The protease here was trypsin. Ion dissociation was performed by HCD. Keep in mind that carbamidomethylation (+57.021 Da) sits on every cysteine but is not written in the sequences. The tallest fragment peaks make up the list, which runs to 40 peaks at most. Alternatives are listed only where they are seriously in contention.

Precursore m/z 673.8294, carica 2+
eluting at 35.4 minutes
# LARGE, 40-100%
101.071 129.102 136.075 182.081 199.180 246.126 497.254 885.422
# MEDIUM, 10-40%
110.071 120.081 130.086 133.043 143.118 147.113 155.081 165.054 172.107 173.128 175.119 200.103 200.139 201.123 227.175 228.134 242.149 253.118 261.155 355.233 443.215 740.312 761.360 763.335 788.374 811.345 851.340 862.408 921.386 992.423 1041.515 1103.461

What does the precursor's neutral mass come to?
That works out to 1345.644 Da: (m/z − 1.00728) × 2.

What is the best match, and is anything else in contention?
ILQACGGHSLGAY, confident

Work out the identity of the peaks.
[(182.081, "y1+"), (253.118, "y2+"), (761.360, "y8+"), (921.386, "y9+"), (992.423, "y10+"), (227.175, "b2+"), (355.233, "b3+"), (1103.461, "y11-NH3+"), (199.180, "a2+"), (242.149, "int(LGA)"), (101.071, "immonium Q"), (110.071, "immonium H"), (133.043, "immonium C(cam)"), (136.075, "immonium Y")]